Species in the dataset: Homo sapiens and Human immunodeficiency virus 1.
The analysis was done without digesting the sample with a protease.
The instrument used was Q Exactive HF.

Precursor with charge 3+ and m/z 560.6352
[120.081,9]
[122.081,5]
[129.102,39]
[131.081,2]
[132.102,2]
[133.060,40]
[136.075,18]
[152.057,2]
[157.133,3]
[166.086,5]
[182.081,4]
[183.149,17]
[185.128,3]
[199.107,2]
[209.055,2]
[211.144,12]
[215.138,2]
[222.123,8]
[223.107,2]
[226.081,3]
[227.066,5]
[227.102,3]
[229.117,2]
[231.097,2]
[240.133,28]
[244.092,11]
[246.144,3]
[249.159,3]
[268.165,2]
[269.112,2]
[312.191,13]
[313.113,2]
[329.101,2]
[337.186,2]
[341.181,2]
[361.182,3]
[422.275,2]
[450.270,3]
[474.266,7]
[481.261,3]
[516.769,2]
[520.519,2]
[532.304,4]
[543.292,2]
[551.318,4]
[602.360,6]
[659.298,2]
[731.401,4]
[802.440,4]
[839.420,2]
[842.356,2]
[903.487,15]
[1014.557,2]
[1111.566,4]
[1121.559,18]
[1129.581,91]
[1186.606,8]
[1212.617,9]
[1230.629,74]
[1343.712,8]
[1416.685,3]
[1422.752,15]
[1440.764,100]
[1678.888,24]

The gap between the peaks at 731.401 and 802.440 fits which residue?
With a residue mass of 71.037, alanine (A) matches the gap of 71.039.

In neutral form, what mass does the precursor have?
1678.884 Da, calculated as (m/z − 1.00728) × 3.

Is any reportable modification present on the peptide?
Yes: cyclisation to pyroglutamate on the N-terminus.

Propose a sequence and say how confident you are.
(-17.03)-QKPITPETAEKLARD [0.99]

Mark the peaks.
internal LA-CO	157.133
internal PI-CO	183.149
internal LA	185.128
internal TP	199.107
internal PI	211.144
internal IT	215.138
b_2-H2O+	222.123
b_2-NH3+	223.107
internal PE	227.102
internal ET	231.097
b_2+	240.133
internal PIT	312.191
b_3+	337.186
y_3+	361.182
a_4+	422.275
b_4+	450.270
y_4+	474.266
y_9++	516.769
b_5+	551.318
y_5+	602.360
y_6+	731.401
y_7+	802.440
y_8+	903.487
y_10-H2O+	1111.566
y_10+	1129.581
y_11-H2O+	1212.617
y_11+	1230.629
y_12+	1343.712
y_13-H2O+	1422.752
y_13+	1440.764